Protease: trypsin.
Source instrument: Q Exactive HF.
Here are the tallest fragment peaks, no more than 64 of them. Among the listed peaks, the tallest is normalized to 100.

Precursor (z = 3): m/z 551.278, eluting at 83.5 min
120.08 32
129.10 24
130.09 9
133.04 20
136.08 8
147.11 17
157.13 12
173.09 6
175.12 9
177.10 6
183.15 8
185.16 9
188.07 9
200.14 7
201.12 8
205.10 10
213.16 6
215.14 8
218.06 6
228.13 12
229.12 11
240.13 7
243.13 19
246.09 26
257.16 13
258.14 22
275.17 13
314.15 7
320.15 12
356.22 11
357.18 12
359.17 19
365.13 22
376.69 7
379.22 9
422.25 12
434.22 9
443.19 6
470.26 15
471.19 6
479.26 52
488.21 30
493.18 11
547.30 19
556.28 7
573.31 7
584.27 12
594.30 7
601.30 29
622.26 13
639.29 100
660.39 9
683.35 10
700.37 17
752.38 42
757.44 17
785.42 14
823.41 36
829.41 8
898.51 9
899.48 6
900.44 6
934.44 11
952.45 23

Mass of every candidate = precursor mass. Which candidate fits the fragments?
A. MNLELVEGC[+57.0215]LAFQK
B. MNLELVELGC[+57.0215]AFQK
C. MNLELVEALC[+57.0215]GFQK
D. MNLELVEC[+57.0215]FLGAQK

C. b and y ion matches: 11 for A, 11 for B, 17 for C and 10 for D.

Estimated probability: 99%
Marked peaks: [(147.11, "y1"), (275.17, "y2"), (479.26, "y4"), (240.13, "y4++"), (639.29, "y5"), (320.15, "y5++"), (752.38, "y6"), (376.69, "y6++"), (823.41, "y7"), (952.45, "y8"), (246.09, "b2"), (359.17, "b3"), (488.21, "b4"), (601.30, "b5"), (700.37, "b6"), (829.41, "b7"), (900.44, "b8"), (129.10, "y1-H2O"), (130.09, "y1-NH3"), (257.16, "y2-H2O"), (258.14, "y2-NH3"), (622.26, "y5-NH3"), (934.44, "y8-H2O"), (471.19, "b4-NH3"), (584.27, "b5-NH3"), (683.35, "b6-NH3"), (573.31, "a5"), (177.10, "internal GF-CO"), (185.16, "internal LV-CO"), (200.14, "internal NL-CO"), (201.12, "internal VE-CO"), (205.10, "internal GF"), (213.16, "internal LV"), (215.14, "internal LE-CO"), (218.06, "internal C[+57.0215]G"), (228.13, "internal NL"), (229.12, "internal VE"), (243.13, "internal LE"), (356.22, "internal LEL"), (357.18, "internal NLE"), (365.13, "internal C[+57.0215]GF"), (470.26, "internal NLEL"), (493.18, "internal C[+57.0215]GFQ"), (120.08, "imm F"), (133.04, "imm C(cam)")]